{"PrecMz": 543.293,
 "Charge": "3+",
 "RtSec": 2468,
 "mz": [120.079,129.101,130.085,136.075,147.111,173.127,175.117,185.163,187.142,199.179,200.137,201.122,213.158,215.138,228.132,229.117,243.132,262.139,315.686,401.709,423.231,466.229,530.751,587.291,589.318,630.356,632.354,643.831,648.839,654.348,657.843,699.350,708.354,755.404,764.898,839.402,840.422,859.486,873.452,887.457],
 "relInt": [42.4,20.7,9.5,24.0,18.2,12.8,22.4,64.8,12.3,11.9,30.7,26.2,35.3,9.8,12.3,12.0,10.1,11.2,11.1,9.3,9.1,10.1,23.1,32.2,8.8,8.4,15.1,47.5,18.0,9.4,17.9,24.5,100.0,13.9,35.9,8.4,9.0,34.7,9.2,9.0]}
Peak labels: y1 = 175.117, a2 = 185.163, b2 = 213.158, int LE-CO = 215.138, int LE = 243.132, y5++ = 315.686, y7++ = 401.709, y8++ = 466.229, y9++ = 530.751, y10++ = 587.291, y5 = 630.356, y11++ = 643.831, y12-H2O++ = 699.350, y12++ = 708.354, y13++ = 764.898
First choice: VLELLEQ[Deamidated]GDALRDR - confident, 99%
Modifications: deamidation on Q7 | Formula: C69H118N20O25 | Calculated mass: 1626.8577 Da | Intensity explained: 52% | Bonds covered: 9 of 13 | Residues the ladder does not order: G8-D9, A10-D13

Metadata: Cleaved with trypsin. Run on Orbitrap Exploris 480, fragmented with HCD.